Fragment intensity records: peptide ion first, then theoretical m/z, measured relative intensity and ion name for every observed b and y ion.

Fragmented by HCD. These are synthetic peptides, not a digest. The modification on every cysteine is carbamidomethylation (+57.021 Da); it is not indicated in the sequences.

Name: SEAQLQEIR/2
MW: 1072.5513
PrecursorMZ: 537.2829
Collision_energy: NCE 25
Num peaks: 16
175.12 18 y1
217.08 90 b2
288.12 28 b3
288.20 21 y2
393.73 7 y6^2
416.18 21 b4
417.25 27 y3
429.25 37 y7^2
493.77 4 y8^2
529.26 15 b5
545.30 66 y4
657.32 3 b6
658.39 90 y5
786.45 45 y6
857.48 100 y7
899.45 1 b8

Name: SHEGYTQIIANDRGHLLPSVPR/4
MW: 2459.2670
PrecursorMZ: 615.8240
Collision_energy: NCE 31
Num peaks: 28
175.12 10 y1
225.10 24 b2
272.17 5 y2
278.17 30 y5^2
338.14 3 b6^2
354.14 10 b3
411.16 3 b4
458.27 9 y4
458.71 6 b8^2
550.77 5 b10^2
555.32 100 y5
560.60 27 b15^3
566.34 5 y10^2
574.23 9 b5
598.30 22 b16^3
635.99 9 b17^3
668.41 7 y6
675.27 22 b6
680.88 15 y12^2
703.05 4 y19^3
716.39 58 y13^2
772.94 56 y14^2
803.33 23 b7
829.48 24 y15^2
840.40 29 b15^2
896.94 9 b16^2
916.42 16 b8
953.48 5 b17^2

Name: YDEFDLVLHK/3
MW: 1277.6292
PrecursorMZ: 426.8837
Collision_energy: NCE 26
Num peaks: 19
147.11 13 y1
199.13 3 y3^2
248.67 11 y4^2
279.10 30 b2
284.17 38 y2
305.21 19 y5^2
362.72 9 y6^2
397.26 74 y3
408.14 17 b3
436.26 38 y7^2
496.32 58 y4
500.78 22 y8^2
555.21 7 b4
558.29 100 y9^2
609.41 29 y5
670.24 30 b5
724.44 40 y6
783.32 7 b6
871.50 35 y7

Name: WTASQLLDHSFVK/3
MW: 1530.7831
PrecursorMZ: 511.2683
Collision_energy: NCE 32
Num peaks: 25
147.11 86 y1
197.13 2 y3^2
246.18 26 y2
288.13 26 b2
309.17 18 y5^2
359.17 1 b3
366.69 12 y6^2
393.25 17 y3
423.23 19 y7^2
446.20 14 b4
479.77 24 y8^2
480.28 52 y4
543.80 11 y9^2
574.26 4 b5
587.32 84 y10^2
617.34 69 y5
622.84 65 y11^2
673.36 57 y12^2
687.35 2 b6
693.35 18 b12^2
732.37 97 y6
845.45 100 y7
958.54 68 y8
1086.59 8 y9
1173.63 18 y10

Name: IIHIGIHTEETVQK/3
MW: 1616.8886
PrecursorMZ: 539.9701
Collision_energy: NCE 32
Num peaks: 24
147.11 31 y1
227.18 14 b2
275.17 23 y2
364.23 46 b3
374.24 4 y3
392.75 11 b7^2
475.29 9 y4
477.32 6 b4
486.24 23 y8^2
507.79 4 b9^2
534.34 4 b5
571.30 30 y10^2
572.31 9 b10^2
604.33 16 y5
622.84 17 b11^2
627.84 59 y11^2
647.42 11 b6
696.37 100 y12^2
733.37 16 y6
752.91 12 y13^2
834.42 39 y7
971.48 16 y8
1141.58 26 y10
1254.67 5 y11

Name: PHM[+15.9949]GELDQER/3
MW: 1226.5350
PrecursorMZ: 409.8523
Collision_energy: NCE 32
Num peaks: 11
175.12 39 y1
220.09 8 b4^2
235.12 54 b2
284.61 35 b5^2
304.16 23 y2
382.15 11 b3
432.22 73 y3
439.18 13 b4
547.25 100 y4
568.22 64 b5
660.33 20 y5

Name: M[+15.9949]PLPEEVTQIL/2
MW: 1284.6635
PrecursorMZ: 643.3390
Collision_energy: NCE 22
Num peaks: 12
132.10 7 y1
245.10 2 b2
245.19 29 y2
358.18 2 b3
373.24 3 y3
474.29 4 y4
584.27 1 b5
713.32 6 b6
812.39 35 b7
913.43 11 b8
1041.49 100 b9
1154.58 6 b10

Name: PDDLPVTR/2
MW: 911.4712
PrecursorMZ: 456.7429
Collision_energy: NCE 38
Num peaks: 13
175.12 24 y1
213.09 21 b2
236.65 2 y4^2
276.17 6 y2
328.11 94 b3
375.24 5 y3
441.20 5 b4
472.29 100 y4
538.25 1 b5
585.37 65 y5
637.32 1 b6
700.40 27 y6
815.43 39 y7

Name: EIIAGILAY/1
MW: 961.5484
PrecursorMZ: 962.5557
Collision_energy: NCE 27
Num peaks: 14
182.08 1 y1
243.13 13 b2
253.12 3 y2
356.22 16 b3
366.20 5 y3
427.26 15 b4
479.29 2 y4
484.28 100 b5
536.31 2 y5
597.36 96 b6
607.34 4 y6
710.44 30 b7
720.43 3 y7
781.48 15 b8